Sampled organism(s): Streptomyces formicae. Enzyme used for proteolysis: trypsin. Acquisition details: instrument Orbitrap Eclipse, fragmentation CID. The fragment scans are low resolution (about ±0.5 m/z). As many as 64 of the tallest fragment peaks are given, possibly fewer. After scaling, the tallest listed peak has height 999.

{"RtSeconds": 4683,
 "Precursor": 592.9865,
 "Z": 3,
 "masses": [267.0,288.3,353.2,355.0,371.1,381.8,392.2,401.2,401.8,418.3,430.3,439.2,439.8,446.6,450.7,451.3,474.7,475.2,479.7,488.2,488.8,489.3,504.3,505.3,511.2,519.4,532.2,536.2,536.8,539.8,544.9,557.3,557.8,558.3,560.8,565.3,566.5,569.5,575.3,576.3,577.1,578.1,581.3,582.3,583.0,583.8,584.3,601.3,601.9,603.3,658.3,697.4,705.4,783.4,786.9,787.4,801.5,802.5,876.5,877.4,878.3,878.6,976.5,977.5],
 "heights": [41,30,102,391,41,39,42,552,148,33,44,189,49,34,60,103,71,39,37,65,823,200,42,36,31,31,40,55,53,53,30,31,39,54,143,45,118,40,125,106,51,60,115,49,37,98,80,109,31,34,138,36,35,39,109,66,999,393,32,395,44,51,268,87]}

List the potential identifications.
[+304.2071]-LSAEGDVPTWELR (prob. 99%)

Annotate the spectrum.
y2 288.3 | b4++ or y5++ 353.2 | y6++ 401.2 | b1 418.3 | b6++ 439.2 | b7++ 488.8 | y9++ 536.8 | y10++ 601.3 | y4 603.3 | b4 705.4 | y6 801.5 | y6 isotope 802.5 | b6 877.4 | b6 isotope 878.3 | b7 976.5 | b7 isotope 977.5

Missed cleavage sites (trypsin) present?
No missed cleavages.

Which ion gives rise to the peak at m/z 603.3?
The ion at m/z 603.3 is y4, corresponding to the last 4 residues (WELR), charge 1+.

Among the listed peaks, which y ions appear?
y2, y4, y6, y9 and y10.

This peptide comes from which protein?
Sugar phosphate isomerase/epimerase (KY5_6936, A0A291QKF3), residues 47 to 59.